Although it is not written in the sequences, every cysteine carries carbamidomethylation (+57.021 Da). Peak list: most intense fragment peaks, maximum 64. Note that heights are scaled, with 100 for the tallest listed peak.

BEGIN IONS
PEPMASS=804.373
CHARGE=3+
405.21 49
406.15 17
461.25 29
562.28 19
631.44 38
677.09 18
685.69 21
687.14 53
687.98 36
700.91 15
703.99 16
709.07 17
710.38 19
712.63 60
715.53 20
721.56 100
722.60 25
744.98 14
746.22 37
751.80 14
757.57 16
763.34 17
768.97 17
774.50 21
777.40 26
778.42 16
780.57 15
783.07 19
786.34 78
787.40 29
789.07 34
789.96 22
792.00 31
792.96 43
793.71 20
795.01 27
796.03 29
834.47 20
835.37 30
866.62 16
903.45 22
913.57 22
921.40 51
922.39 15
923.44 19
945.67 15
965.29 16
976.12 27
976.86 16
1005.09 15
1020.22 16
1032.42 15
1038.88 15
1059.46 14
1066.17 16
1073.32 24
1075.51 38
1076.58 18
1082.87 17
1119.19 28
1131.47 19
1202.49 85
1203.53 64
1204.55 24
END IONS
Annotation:
461.25: y5
562.28: y6
777.40: y8
834.47: y9
921.40: y10
712.63: y16^2
1075.51: b10
746.22: b15^2
976.12: b20^2
1119.19: b24^2
903.45: y10-18
780.57: b16-18^2
778.42: y8 iso1
1076.58: b10 iso1
Top hit: FTYGVDFASSGSTAVSGSQTGSAAR (prob. 0.90)
Monoisotopic mass: 2410.1037 Da | Precursor neutral mass: 2410.097 Da

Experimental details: Species: Ceratopteris richardii. Recorded for this sample: run type: fraction series; material: frond extract; extract: native extract, size exclusion chromatography. The protein sample was treated with trypsin for digestion. Source instrument: Orbitrap Fusion. Fragments were measured at unit resolution, so match them within 0.5 m/z.